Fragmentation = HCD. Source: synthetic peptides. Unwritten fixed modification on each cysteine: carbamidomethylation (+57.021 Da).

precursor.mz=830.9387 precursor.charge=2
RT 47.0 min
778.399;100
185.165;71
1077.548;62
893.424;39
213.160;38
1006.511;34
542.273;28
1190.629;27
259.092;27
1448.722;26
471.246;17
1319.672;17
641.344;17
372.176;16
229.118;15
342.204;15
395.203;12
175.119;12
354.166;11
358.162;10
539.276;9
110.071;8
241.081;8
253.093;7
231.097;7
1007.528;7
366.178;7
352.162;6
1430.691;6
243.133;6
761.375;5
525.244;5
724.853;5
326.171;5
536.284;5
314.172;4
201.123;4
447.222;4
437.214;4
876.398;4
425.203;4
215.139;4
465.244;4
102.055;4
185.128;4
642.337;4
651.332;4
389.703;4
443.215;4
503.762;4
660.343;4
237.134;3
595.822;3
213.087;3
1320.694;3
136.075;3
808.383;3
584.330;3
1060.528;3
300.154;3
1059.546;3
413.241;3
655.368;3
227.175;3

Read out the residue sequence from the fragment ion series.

Precursor: m/z 830.9387; charge: 2+; neutral mass: 1659.863 Da.

y series | from C-terminus | start H2O + H+ (19.018):
y1 175.119: +156.101 = R
y3 395.203: +220.084 = maybe G + Y; order not shown
y4 542.273: +147.070 = F
y5 641.344: +99.071 = V
y6 778.399: +137.055 = H
y7 893.424: +115.025 = D
y8 1006.511: +113.087 = L/I
y9 1077.548: +71.037 = A
y10 1190.629: +113.081 = L/I
y11 1319.672: +129.043 = E
y12 1448.722: +129.050 = E
Gap between the last y ion and the whole peptide (MH+): 212.15 = maybe L/I + V; order not shown

b series, N-terminal end first, starting from the mass of a proton (1.007):
b2 213.160: +212.153 = maybe L/I + V; order not shown
b3 342.204: +129.044 = E
b4 471.246: +129.042 = E
b5 584.330: +113.084 = L/I
b6 655.368: +71.038 = A

Together the steps give <212.153>EELALDHVF<220.084>R, with each open stretch written as its mass. Each L may be isoleucine.

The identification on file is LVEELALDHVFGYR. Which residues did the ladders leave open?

212.153 Da is LV, whose residues add up to 212.152.
220.084 Da is GY, whose residues add up to 220.085.
Its calculated mass is 1659.862 Da, and the precursor gives 1659.863.

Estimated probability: 0.99
Annotated peaks: 778.399 (y6) | 185.165 (a2) | 1077.548 (y9) | 893.424 (y7) | 213.160 (b2) | 1006.511 (y8) | 542.273 (y4) | 1190.629 (y10) | 259.092 (internal-EE) | 1448.722 (y12) | 471.246 (b4) | 1319.672 (y11) | 641.344 (y5) | 372.176 (internal-EEL) | 229.118 (internal-VE) | 342.204 (b3) | 395.203 (y3) | 175.119 (y1) | 354.166 (internal-EEL-H2O) | 358.162 (internal-VEE) | 539.276 (y9^2+) | 110.071 (H immonium) | 241.081 (internal-EE-H2O) | 253.093 (internal-DH) | 231.097 (internal-EE-CO) | 366.178 (internal-LDH) | 352.162 (internal-DHV) | 1430.691 (y12-H2O) | 243.133 (internal-EL) | 761.375 (y6-NH3) | 525.244 (y4-NH3) | 724.853 (y12^2+) | 314.172 (internal-ELA) | 201.123 (internal-VE-CO) | 447.222 (y7^2+) | 437.214 (internal-ALDH) | 876.398 (y7-NH3) | 215.139 (internal-EL-CO) | 465.244 (internal-LDHV) | 102.055 (E immonium) | 185.128 (internal-LA) | 651.332 (y11-H2O^2+) | 443.215 (internal-EELA) | 503.762 (y8^2+) | 660.343 (y11^2+) | 237.134 (internal-HV) | 595.822 (y10^2+) | 136.075 (Y immonium) | 584.330 (b5) | 1060.528 (y9-NH3) | 300.154 (internal-ALD) | 1059.546 (y9-H2O) | 413.241 (internal-LALD) | 655.368 (b6)